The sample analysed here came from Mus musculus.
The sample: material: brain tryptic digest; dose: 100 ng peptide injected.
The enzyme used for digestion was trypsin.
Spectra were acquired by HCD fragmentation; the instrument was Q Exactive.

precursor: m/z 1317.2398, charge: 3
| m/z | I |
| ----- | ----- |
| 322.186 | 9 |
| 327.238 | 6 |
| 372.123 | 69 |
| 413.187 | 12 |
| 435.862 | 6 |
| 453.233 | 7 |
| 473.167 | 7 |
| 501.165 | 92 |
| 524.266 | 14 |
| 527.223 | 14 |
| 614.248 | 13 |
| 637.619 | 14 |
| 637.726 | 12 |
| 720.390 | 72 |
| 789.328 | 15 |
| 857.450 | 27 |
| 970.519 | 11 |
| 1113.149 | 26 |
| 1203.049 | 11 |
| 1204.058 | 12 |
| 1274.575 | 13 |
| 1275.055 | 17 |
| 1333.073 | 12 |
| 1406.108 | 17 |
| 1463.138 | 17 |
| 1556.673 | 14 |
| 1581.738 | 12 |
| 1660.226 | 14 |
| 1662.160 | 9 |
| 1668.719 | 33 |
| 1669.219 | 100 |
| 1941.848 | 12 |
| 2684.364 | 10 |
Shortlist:
- C[Pyro-carbamidomethyl]VEELPEWNFDGSSTFQSEGSNSDMYLHPVAMFR (confidence 40%)
Ions assigned:
322.186: y2+
453.233: y3+
524.266: y4+
720.390: y6+
857.450: y7+
970.519: y8+
1274.575: y23++
1668.719: y29++
372.123: b3+
501.165: b4+
614.248: b5+
1660.226: y29-NH3++
527.223: int PEWN
1669.219: y29++ isotope